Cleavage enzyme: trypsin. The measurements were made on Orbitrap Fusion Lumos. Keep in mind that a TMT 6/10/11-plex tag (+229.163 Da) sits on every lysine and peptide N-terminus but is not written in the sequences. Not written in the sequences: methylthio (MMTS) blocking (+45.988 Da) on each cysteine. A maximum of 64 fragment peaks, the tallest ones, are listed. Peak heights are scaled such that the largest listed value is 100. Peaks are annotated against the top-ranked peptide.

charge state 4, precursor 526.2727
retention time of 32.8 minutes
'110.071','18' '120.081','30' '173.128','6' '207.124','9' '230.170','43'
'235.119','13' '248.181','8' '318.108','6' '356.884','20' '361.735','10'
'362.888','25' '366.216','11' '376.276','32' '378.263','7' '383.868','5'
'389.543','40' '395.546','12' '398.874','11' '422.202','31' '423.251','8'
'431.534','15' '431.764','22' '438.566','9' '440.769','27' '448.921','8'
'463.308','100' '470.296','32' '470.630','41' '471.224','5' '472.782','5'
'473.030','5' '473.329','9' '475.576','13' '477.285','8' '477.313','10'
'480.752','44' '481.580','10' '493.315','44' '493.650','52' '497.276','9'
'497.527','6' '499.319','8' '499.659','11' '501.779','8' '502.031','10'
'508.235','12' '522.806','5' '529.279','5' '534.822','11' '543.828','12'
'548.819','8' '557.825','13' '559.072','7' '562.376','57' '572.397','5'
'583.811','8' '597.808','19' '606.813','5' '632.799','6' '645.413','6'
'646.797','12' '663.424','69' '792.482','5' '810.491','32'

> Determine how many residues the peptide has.
13 residues.

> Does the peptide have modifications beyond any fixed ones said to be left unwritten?
Yes, record phosphorylation on T4 and phosphorylation on S6.

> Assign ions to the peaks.
y2 at 463.308, y4 at 663.424, y3 at 562.376, b6-H3PO4²⁺ at 480.752, whole tag at 230.170, y5 at 810.491, y1 at 376.276, F immonium at 120.081, b8-H3PO4²⁺ at 597.808, H immonium at 110.071, b8³⁺ at 431.534, internal-PH at 235.119, b8²⁺ at 646.797, b4-H3PO4²⁺ at 361.735, precursor-H3PO4⁴⁺ M+1 at 502.031, internal-PH-CO at 207.124, precursor-H3PO4⁴⁺ at 501.779, y4-H2O at 645.413, b7-H3PO4²⁺ at 529.279, y7²⁺ at 522.806, y5-H2O at 792.482

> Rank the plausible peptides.
RPRT(+79.97)AS(+79.97)PHFTVSK
Est. probability: 99%
Next best: none close

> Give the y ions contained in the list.
y1, y2, y3, y4, y5 and y7.

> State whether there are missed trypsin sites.
Missed after R3; count 1.

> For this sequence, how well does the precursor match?
Calculation gives m/z 526.2733, hence an error of -1.1 ppm.